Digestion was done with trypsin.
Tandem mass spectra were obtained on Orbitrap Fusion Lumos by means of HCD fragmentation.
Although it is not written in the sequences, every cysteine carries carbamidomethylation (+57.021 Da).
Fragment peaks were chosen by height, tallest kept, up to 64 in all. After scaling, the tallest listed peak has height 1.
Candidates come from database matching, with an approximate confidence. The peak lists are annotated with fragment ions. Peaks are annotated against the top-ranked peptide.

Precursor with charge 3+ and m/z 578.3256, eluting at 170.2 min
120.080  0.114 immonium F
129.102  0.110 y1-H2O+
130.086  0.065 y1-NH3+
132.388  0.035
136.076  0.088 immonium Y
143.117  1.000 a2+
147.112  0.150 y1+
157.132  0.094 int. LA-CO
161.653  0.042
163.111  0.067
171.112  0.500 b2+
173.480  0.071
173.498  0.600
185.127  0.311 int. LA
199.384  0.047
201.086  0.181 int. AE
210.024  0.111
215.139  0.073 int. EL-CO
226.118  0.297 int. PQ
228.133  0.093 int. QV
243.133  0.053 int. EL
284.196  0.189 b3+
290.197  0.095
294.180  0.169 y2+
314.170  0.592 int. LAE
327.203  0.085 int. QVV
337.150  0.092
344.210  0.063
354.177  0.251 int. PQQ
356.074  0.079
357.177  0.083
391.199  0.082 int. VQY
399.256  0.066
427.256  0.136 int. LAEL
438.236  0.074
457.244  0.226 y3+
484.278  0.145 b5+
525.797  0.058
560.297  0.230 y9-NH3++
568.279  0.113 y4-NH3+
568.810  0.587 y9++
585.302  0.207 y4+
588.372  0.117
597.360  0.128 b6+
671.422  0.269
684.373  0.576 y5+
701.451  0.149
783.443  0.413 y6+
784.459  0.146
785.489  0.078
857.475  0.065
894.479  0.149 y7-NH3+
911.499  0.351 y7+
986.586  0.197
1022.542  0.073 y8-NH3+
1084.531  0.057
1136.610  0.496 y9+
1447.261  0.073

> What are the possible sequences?
1. AVLAELPQQVVQYFK 0.99

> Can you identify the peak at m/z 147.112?
The ion y1+ gives the peak at m/z 147.112; it corresponds to the last residue (K), charge 1+.

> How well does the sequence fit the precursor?
m/z (calc) = 578.3259; error = -0.6 ppm.

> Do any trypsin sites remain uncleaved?
No missed cleavages.

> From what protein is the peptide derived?
Copine-2 (Cpne2, P59108), residues 522 to 536.